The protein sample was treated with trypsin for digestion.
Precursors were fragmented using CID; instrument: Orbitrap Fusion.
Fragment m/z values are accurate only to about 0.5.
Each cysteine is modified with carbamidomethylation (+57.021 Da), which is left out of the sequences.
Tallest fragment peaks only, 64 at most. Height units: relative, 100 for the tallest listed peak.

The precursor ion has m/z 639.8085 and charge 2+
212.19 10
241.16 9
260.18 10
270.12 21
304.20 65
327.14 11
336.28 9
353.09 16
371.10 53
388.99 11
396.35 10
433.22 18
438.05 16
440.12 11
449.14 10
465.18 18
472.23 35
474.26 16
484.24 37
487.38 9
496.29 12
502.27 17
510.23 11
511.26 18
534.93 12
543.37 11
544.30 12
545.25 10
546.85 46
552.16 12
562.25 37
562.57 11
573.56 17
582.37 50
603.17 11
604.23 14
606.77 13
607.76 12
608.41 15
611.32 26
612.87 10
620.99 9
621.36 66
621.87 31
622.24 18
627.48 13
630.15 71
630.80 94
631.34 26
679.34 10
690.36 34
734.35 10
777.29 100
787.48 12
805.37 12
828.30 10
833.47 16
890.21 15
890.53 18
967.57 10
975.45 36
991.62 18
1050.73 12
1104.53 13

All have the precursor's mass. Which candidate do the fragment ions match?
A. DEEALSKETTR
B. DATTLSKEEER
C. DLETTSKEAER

Choose B, DATTLSKEEER. Count of matched b and y ions: 3 for A, 14 for B and 5 for C.

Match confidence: 99%
Marked peaks: 304.20 [y2+]; 433.22 [y3+]; 562.25 [y4+]; 690.36 [y5+]; 777.29 [y6+]; 890.53 [y7+]; 991.62 [y8+]; 496.29 [y8++]; 546.85 [y9++]; 582.37 [y10++]; 502.27 [b5+]; 975.45 [b9+]; 1104.53 [b10+]; 544.30 [y4-H2O+]; 270.12 [b3-H2O+]; 371.10 [b4-H2O+]; 484.24 [b5-H2O+]; 260.18 [a3+]; 474.26 [a5+]; 630.80 [prec-H2O++]